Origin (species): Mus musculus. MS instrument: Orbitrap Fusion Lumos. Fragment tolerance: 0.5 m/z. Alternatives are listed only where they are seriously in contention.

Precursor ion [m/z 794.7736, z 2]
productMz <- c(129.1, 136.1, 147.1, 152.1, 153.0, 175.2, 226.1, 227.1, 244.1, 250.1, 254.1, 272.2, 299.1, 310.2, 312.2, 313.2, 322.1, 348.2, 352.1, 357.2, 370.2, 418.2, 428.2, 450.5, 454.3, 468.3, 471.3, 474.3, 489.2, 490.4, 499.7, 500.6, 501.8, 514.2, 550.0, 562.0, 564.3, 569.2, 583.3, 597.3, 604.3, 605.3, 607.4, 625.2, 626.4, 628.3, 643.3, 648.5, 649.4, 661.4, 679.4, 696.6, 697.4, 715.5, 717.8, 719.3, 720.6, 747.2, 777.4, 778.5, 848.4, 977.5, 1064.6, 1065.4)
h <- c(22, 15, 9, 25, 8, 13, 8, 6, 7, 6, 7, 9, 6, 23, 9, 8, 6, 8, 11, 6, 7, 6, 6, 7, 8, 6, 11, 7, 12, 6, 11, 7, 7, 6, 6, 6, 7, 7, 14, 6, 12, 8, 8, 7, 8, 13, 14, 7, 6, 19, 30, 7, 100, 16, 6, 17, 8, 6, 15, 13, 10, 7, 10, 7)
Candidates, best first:
- AGNS[+79.9663]DSEEDDANER [60%]
- AGNSDS[+79.9663]EEDDANER [40%]
Measured neutral mass: 1587.533 Da
Explained peaks for the leading candidate:
- 129.1: b2
- 175.2: y1
- 226.1: b3-NH3
- 312.2: b4-H3PO4
- 418.2: y3
- 471.3: y4-H2O
- 489.2: y4 or y8 2+
- 514.2: b6-H3PO4
- 604.3: y5
- 643.3: b7-H3PO4
- 719.3: y6
- 848.4: y7
- 977.5: y8
- 1064.6: y9
- 1065.4: y9 iso1